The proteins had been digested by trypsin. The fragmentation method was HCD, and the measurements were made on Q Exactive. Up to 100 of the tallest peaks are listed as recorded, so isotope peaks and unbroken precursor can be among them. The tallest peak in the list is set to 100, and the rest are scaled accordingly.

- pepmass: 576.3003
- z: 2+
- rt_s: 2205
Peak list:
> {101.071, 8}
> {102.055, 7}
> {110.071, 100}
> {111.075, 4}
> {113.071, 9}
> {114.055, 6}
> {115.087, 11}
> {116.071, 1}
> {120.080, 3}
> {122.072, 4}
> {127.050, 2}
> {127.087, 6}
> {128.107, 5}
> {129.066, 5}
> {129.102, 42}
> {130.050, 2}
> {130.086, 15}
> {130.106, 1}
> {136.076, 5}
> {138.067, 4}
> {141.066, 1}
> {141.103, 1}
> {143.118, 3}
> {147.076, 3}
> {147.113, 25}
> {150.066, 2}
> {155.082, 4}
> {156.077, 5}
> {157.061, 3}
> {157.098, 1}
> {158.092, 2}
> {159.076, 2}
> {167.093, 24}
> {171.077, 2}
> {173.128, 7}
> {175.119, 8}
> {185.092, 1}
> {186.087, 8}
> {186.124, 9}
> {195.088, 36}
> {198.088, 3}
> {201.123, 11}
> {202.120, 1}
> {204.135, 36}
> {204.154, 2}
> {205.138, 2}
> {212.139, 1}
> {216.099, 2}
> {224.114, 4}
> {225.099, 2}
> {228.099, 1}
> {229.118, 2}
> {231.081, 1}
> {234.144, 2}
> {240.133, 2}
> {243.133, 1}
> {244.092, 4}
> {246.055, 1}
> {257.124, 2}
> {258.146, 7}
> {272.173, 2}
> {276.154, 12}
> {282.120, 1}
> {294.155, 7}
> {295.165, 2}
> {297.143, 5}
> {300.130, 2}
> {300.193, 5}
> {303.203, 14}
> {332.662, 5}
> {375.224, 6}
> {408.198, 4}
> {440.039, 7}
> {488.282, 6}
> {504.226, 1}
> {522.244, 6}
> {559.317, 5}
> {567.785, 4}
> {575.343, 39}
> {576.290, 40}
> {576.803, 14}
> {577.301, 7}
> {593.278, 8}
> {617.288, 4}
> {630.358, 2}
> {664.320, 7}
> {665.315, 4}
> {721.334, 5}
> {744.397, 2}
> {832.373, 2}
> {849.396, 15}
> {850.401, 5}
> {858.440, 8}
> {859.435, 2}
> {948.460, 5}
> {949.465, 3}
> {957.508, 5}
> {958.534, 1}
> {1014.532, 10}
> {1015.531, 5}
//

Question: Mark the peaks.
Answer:
147.113  y1+ +K
204.135  y2+ +G
303.203  y3+ +V
488.282  y5+ +GQ
559.317  y6+ +A
630.358  y7+ +A
744.397  y8+ +N
858.440  y9+ +N
957.508  y10+ +V
1014.532  y11+ +G
195.088  b2+ +HG
294.155  b3+ +V
408.198  b4+ +N
522.244  b5+ +N
593.278  b6+ +A
297.143  b6++
664.320  b7+ +A
332.662  b7++
721.334  b8+ +G
849.396  b9+ +Q
948.460  b10+ +V
129.102  y1-H2O+
130.086  y1-NH3+
186.124  y2-H2O+
504.226  b5-H2O+
832.373  b9-NH3+
167.093  a2+
567.785  p-NH3++
129.066  int AG
157.098  int GV
158.092  int NA-CO
186.087  int NA
257.124  int NAA
300.130  int NNA
101.071  imm. Q
110.071  imm. H
111.075  imm. H isotope
130.106  y1-H2O+ isotope
205.138  y2+ isotope
850.401  b9+ isotope
949.465  b10+ isotope
1015.531  y11+ isotope

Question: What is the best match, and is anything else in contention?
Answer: HGVNNAAGQVGK 99%

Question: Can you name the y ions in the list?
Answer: y1, y2, y3, y5, y6, y7, y8, y9, y10 and y11.

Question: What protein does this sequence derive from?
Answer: Suprabasin (SBSN, Q6UWP8), residues 117 to 128.

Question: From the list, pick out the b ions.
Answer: b2, b3, b4, b5, b6, b7, b8, b9 and b10.